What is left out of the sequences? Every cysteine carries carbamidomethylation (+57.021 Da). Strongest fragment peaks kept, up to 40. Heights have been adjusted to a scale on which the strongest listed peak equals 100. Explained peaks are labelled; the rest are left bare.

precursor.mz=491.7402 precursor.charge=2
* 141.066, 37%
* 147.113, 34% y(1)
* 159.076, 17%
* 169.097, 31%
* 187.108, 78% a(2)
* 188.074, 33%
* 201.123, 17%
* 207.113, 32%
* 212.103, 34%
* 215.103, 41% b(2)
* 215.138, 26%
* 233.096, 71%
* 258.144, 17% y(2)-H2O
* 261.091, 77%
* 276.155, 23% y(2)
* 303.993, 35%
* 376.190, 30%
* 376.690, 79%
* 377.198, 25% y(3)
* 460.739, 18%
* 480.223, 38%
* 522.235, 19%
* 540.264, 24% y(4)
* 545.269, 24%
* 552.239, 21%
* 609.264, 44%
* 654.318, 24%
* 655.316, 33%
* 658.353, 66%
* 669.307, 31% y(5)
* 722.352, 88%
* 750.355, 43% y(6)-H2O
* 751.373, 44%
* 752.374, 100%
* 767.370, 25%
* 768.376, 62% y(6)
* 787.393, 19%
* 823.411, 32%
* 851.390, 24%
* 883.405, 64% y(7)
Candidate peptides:
#1 VDVEYTEK [very strong]
PTMs: none
Share of listed intensity explained: 28%
Bonds covered: 7 of 7
Protein match: 18S rRNA (pseudouridine(1248)-N1)-methyltransferase (EMG1, F1N532)
Neutral mass: 981.466 Da
Stretches of unproven order: none
Likely also present: MELEAM[+15.9949]SR (2+, m/z 491.72): b(2) 261.091, y(4) 480.223, y(5) 609.264, y(6) 722.352, y(7) 851.390

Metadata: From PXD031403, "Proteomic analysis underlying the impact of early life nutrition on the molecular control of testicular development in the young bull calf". Species of origin: Bos taurus. Conditions of this sample: material: testes parenchyma. The digestion used trypsin. Setup: Q Exactive, HCD.